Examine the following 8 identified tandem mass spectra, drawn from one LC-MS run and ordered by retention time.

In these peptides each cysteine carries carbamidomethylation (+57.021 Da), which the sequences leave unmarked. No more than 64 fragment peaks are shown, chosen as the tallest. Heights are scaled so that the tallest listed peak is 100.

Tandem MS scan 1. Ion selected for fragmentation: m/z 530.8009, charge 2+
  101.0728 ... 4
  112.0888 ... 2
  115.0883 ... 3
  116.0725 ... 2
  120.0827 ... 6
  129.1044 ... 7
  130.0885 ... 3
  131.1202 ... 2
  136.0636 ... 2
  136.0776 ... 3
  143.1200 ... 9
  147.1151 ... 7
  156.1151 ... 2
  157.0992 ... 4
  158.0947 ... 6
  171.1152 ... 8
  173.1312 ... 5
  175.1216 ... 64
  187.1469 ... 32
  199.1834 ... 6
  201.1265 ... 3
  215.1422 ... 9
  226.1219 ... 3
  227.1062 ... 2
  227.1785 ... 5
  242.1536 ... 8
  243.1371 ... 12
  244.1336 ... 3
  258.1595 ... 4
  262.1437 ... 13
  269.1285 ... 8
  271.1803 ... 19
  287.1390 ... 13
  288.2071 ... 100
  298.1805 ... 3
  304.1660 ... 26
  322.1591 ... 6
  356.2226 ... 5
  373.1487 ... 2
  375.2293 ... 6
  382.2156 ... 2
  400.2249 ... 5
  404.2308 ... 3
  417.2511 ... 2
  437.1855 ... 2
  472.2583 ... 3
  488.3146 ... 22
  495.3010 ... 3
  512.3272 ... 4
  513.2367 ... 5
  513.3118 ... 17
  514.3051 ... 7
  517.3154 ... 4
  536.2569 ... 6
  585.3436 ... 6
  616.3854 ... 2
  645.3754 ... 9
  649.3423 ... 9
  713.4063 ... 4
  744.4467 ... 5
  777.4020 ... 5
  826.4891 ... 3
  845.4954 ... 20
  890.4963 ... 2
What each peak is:
y1+: 175.1216
a2+: 143.1200
y5+: 649.3423
b2+: 171.1152
y2+: 322.1591
y1-NH3+: 158.0947
y5-CH4SO+: 585.3436
y4+: 536.2569
y6+: 777.4020
y6-CH4SO+: 713.4063
imm(Q): 101.0728
y2-CH4SO+: 258.1595
y7-CH4SO+: 826.4891
y4-CH4SO+: 472.2583
imm(R-NH3): 112.0888
y3+: 437.1855
y7+: 890.4963
Proposed peptides: {"AVIQIVDM(+15.99)R": "firm"}
PTMs: oxidation on M8 | Molecular formula: C45H81N13O14S | Precursor mass error: +11.9 ppm | Organism: Brochothrix thermosphacta | Neutral mass: 1059.587 Da

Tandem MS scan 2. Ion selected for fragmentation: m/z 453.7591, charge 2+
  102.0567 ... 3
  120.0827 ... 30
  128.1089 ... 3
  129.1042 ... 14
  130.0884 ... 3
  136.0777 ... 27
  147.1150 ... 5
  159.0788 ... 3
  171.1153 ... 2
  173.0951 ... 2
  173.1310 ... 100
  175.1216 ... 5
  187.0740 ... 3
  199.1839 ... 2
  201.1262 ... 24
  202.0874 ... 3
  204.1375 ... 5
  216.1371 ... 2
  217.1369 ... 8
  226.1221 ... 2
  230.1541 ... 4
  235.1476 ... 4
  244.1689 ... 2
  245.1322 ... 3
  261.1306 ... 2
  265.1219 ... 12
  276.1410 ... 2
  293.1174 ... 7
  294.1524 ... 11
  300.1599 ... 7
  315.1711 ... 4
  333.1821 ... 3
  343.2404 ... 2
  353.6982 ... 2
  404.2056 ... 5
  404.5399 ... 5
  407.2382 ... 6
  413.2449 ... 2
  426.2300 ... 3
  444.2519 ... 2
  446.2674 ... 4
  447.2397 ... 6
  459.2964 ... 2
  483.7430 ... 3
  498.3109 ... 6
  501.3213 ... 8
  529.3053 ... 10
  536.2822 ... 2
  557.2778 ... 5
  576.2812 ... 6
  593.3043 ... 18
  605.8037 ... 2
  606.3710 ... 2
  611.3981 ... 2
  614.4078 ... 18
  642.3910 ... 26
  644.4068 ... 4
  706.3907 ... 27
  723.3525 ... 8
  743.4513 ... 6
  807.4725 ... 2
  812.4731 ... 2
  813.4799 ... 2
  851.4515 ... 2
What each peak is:
a2+: 173.1310
y6+: 706.3907
y6-CH4SO+: 642.3910
b2+: 201.1262
y5+: 593.3043
y1-H2O+: 129.1042
y2+: 294.1524
y5-CH4SO+: 529.3053
internal LGE: 300.1599
y5-NH3+: 576.2812
y3+: 407.2382
y1+: 147.1150
y2-CH4SO+: 230.1541
internal GE: 187.0740
internal GE-CO: 159.0788
y1-NH3+: 130.0884
imm(E): 102.0567
y6++: 353.6982
y3-CH4SO+: 343.2404
internal IM(+15.99): 261.1306
y4+: 536.2822
internal LG: 171.1153
internal ILGE: 413.2449
y2-H2O+: 276.1410
Proposed peptides: {"SILGEIM(+15.99)K": "firm"}
PTMs: oxidation on M7 | Molecular formula: C39H71N9O13S | Precursor mass error: +15.9 ppm | Organism: Brochothrix thermosphacta | Neutral mass: 905.504 Da
Likely co-fragmented peptide: VRELLSNVIEGK (3+, m/z 452.94): y2+ 204.1375, y3+ 333.1821, y4+ 446.2674, b4+ 498.3109, b5+ 611.3981, b7+ 812.4731

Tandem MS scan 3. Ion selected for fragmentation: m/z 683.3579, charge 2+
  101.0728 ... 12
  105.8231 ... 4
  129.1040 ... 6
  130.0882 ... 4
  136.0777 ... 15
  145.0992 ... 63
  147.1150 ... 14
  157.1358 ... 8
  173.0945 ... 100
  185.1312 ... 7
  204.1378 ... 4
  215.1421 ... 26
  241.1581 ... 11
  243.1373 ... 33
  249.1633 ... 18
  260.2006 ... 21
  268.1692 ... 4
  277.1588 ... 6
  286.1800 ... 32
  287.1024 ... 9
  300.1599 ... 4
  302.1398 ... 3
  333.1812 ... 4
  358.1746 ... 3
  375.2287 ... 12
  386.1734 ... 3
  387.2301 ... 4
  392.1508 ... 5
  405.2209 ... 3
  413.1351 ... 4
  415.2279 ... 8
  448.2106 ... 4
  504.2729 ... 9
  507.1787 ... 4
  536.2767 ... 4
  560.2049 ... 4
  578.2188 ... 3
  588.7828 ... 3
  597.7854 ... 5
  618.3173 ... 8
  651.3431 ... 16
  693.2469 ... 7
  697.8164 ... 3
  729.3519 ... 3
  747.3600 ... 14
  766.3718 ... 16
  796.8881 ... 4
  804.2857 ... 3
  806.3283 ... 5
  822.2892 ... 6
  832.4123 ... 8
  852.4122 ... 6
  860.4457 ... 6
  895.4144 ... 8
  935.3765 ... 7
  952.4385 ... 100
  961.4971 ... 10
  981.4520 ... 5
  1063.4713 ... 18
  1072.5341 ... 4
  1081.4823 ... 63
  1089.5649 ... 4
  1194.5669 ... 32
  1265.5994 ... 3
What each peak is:
a2+: 249.1633
imm(Y): 136.0777
y1+: 147.1150
y7+: 747.3600
imm(Q): 101.0728
y9+: 961.4971
y6+: 618.3173
b2+: 277.1588
y1-H2O+: 129.1040
y8+: 860.4457
y10-H2O++: 536.2767
y10-NH3+: 1072.5341
y1-NH3+: 130.0882
y10+: 1089.5649
y2+: 204.1378
y4+: 448.2106
y3+: 333.1812
b3+: 405.2209
y7-H2O+: 729.3519
Proposed peptides: {"YLQTIEGLDEGK": "good"}
PTMs: none | Molecular formula: C60H96N14O22 | Precursor mass error: +13.8 ppm | Organism: Brochothrix thermosphacta | Neutral mass: 1364.701 Da
Likely co-fragmented peptide: TALEGEDFEDIK (2+, m/z 683.83): b2+ 173.0945, y2+ 260.2006, b3+ 286.1800, y3+ 375.2287, b4+ 415.2279, y4+ 504.2729, y5+ 651.3431, y6+ 766.3718, y7+ 895.4144, y8+ 952.4385, y9+ 1081.4823, y10+ 1194.5669, y11+ 1265.5994

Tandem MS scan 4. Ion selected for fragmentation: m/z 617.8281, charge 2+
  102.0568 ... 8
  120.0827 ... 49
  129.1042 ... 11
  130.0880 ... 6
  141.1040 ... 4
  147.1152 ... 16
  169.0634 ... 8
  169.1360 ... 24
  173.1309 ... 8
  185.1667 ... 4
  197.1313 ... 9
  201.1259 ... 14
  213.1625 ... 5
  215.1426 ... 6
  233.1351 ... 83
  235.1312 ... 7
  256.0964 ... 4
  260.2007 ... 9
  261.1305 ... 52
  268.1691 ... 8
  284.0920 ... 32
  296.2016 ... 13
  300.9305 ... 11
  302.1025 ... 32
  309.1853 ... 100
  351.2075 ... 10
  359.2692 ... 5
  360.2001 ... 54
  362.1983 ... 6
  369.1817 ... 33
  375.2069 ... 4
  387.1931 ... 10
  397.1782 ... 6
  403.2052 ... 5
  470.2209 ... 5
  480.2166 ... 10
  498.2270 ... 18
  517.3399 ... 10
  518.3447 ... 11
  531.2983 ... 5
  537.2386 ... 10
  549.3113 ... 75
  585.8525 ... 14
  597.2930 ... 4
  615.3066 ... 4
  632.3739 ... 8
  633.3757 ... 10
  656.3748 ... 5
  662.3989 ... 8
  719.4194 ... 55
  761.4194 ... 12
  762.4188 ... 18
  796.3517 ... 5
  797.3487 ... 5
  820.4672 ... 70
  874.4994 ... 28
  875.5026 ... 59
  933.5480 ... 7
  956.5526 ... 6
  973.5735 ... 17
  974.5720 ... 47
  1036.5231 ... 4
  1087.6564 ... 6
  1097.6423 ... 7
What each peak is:
y5+: 549.3113
y8+: 820.4672
y7+: 719.4194
imm(F): 120.0827
b3+: 302.1025
b3-H2O+: 284.0920
b5-H2O+: 498.2270
y1+: 147.1152
y1-H2O+: 129.1042
y3+: 351.2075
internal GDIT: 387.1931
b2-H2O+: 169.0634
internal GLP: 268.1691
y6+: 662.3989
a1+: 102.0568
y9+: 933.5480
y1-NH3+: 130.0880
b4-H2O+: 397.1782
y5-H2O+: 531.2983
internal PTGF: 403.2052
Proposed peptides: {"EGDITGLPTGFK": "firm"}
PTMs: none | Molecular formula: C55H87N13O19 | Precursor mass error: +14.2 ppm | Organism: Brochothrix thermosphacta | Neutral mass: 1233.642 Da
Likely co-fragmented peptide: M(+15.99)LVLEDGTVLK (2+, m/z 617.35): y2+ 260.2007, b2+ 261.1305, y3+ 359.2692, b3+ 360.2001, y5+ 517.3399, y6+ 632.3739, y7+ 761.4194, y8+ 874.4994, y9+ 973.5735

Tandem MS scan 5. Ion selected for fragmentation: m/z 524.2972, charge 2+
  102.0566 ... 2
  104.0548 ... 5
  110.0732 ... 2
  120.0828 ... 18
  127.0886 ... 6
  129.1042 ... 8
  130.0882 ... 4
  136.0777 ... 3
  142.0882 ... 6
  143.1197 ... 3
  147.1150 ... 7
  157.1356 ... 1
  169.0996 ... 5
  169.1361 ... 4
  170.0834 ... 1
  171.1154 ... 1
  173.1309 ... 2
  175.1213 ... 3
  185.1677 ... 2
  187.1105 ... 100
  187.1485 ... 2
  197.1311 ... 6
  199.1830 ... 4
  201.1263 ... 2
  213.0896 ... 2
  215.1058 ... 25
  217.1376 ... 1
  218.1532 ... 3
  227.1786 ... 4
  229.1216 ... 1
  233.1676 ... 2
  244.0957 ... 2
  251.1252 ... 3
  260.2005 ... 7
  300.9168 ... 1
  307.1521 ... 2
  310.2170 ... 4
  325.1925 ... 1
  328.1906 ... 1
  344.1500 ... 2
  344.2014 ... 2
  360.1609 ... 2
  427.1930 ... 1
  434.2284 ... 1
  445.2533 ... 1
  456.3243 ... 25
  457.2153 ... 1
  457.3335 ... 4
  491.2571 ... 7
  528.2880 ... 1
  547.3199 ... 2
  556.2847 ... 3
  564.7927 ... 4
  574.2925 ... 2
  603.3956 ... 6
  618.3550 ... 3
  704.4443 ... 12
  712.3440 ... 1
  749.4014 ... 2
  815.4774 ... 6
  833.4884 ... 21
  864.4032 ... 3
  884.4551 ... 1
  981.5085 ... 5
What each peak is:
a2+: 187.1105
y4+: 456.3243
b2+: 215.1058
y7+: 833.4884
imm(F): 120.0828
y6+: 704.4443
y1-H2O+: 129.1042
y2+: 260.2005
y1+: 147.1150
internal PV: 197.1311
y5+: 603.3956
y7-H2O+: 815.4774
internal PV-CO: 169.1361
y1-NH3+: 130.0882
internal PVI: 310.2170
imm(E): 102.0566
b3+: 344.1500
internal VE-CO: 201.1263
internal FPV: 344.2014
b4-H2O+: 427.1930
internal VE: 229.1216
internal TFPV: 445.2533
Proposed peptides: {"DVETFPVIK": "firm"}
PTMs: none | Molecular formula: C49H78N10O15 | Precursor mass error: +14.3 ppm | Neutral mass: 1046.580 Da

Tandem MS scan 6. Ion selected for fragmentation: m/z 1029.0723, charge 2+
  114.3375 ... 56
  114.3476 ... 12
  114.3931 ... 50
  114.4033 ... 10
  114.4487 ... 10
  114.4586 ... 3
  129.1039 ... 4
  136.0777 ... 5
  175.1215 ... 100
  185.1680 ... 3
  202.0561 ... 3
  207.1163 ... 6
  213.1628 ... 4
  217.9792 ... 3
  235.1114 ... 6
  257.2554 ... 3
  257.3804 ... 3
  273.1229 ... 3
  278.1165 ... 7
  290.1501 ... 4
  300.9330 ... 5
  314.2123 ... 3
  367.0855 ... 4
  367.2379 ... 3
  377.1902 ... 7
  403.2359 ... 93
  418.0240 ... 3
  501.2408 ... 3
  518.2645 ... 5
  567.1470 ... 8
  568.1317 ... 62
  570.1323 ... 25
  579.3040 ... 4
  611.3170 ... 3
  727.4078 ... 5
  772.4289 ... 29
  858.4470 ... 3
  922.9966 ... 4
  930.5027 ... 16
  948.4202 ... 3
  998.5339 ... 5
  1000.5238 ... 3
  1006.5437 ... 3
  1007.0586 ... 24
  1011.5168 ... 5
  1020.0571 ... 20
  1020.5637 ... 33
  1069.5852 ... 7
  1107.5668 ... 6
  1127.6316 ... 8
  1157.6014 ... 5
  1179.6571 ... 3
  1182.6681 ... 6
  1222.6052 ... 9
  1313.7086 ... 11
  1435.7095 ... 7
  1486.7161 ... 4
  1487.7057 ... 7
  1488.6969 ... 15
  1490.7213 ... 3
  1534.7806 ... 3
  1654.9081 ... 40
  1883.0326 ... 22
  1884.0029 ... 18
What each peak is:
y1+: 175.1215
y3+: 403.2359
b15+: 1654.9081
parent-NH3++: 1020.5637
y13++: 772.4289
b17+: 1883.0326
parent-H2O++: 1020.0571
y8+: 930.5027
y11-NH3+: 1313.7086
b10+: 1127.6316
y9-NH3+: 1069.5852
y10-NH3+: 1182.6681
y4+: 518.2645
b7+: 727.4078
b2+: 213.1628
y16++: 922.9966
y2+: 290.1501
y2-NH3+: 273.1229
a2+: 185.1680
b8+: 858.4470
y4-NH3+: 501.2408
b3+: 314.2123
b6-NH3+: 611.3170
b4-H2O+: 367.2379
Proposed peptides: {"VLTAENVMIRPTTIDIDR": "firm"}
PTMs: none | Molecular formula: C88H153N25O29S | Precursor mass error: +15.2 ppm | Organism: Brochothrix thermosphacta | Neutral mass: 2056.130 Da

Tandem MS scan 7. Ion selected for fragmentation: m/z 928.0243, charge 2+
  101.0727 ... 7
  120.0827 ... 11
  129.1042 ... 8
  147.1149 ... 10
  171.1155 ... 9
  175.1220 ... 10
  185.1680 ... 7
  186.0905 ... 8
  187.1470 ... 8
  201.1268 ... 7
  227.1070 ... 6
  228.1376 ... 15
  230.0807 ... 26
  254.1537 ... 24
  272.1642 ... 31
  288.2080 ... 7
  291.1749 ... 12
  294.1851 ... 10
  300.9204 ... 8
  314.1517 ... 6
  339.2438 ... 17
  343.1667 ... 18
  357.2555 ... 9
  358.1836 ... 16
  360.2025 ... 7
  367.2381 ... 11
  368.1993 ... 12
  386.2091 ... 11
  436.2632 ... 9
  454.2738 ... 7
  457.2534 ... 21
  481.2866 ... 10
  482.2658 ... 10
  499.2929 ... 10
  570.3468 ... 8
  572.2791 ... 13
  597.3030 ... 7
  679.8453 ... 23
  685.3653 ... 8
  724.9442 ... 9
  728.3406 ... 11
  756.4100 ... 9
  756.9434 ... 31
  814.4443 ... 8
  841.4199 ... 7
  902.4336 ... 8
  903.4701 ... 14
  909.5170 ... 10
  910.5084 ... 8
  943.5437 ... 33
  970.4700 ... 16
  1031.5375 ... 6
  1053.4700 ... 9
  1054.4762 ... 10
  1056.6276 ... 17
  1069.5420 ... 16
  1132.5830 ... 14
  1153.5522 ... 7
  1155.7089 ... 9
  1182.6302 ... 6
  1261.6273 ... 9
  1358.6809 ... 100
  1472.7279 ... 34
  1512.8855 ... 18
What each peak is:
y9+: 943.5437
y14++: 756.9434
b2+: 230.0807
b3+: 343.1667
y14+: 1512.8855
y10+: 1056.6276
y1+: 175.1220
y14-CH4SO++: 724.9442
y11+: 1155.7089
y2+: 288.2080
Proposed peptides: {"NDIPLM(+15.99)VLGNGSNLIIR": "good"}
PTMs: oxidation on M6 | Molecular formula: C80H139N23O25S | Precursor mass error: +16.6 ppm | Organism: Brochothrix thermosphacta | Neutral mass: 1854.034 Da
Likely co-fragmented peptide: LGTINPETQFALDYFK (2+, m/z 928.99): y1+ 147.1149, b2+ 171.1155, b3+ 272.1642, y2+ 294.1851, y3+ 457.2534, b5+ 499.2929, y4+ 572.2791, y5+ 685.3653, y6+ 756.4100, y7+ 903.4701, y8+ 1031.5375, y9+ 1132.5830, y10+ 1261.6273, y11+ 1358.6809, y12+ 1472.7279

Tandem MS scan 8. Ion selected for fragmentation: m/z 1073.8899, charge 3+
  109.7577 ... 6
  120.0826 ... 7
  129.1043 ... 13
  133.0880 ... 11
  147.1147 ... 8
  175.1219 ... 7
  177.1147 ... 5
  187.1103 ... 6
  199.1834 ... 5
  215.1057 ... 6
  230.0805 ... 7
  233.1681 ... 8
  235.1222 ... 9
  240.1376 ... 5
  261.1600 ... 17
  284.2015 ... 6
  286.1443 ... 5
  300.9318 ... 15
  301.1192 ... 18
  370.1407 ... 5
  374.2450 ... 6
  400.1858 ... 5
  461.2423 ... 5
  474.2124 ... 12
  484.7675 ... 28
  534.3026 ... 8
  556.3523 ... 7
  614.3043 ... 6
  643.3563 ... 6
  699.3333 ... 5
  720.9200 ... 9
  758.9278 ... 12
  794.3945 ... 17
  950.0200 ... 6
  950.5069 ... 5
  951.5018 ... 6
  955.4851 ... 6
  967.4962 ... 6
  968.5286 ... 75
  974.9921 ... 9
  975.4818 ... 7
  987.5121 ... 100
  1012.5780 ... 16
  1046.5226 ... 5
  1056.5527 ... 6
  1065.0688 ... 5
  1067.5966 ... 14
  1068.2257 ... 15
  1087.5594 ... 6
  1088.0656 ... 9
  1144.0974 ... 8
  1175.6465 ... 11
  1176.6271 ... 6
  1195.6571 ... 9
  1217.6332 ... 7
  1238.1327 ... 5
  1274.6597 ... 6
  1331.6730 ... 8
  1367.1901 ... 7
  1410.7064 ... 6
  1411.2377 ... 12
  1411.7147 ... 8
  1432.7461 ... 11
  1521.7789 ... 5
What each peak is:
y8+: 968.5286
y8++: 484.7675
internal DGGA: 301.1192
y2+: 261.1600
y9+: 1067.5966
y1-H2O+: 129.1043
y18++ iso1: 1088.0656
y10+: 1195.6571
y4-H2O++: 235.1222
y1+: 147.1147
y19++: 1144.0974
y22++: 1331.6730
y9++: 534.3026
b25++: 1367.1901
y20++: 1217.6332
internal DGG: 230.0805
imm(F): 120.0826
y5+: 643.3563
a2+: 187.1103
y24++: 1410.7064
b2+: 215.1057
y21++: 1274.6597
y8-NH3+: 951.5018
y18++: 1087.5594
y16++: 950.0200
b11+: 1046.5226
b5+: 400.1858
y8-H2O+: 950.5069
Proposed peptides: {"VDGGASANNFLM(+15.99)QFQSDLLQVPVERPENK": "good"}
PTMs: oxidation on M12 | Molecular formula: C139H219N39O47S | Precursor mass error: +25.2 ppm | Organism: Brochothrix thermosphacta | Neutral mass: 3218.648 Da

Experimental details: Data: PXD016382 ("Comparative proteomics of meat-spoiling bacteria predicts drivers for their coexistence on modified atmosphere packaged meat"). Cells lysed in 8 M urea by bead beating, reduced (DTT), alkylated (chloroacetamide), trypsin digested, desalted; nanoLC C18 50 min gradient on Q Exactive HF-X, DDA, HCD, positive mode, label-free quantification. Sample conditions: material: bacterial cells; medium: meat simulation medium; time: exponential growth phase. The proteins underwent trypsin digestion. The instrument in this experiment was Q Exactive HF-X; ions were fragmented by HCD.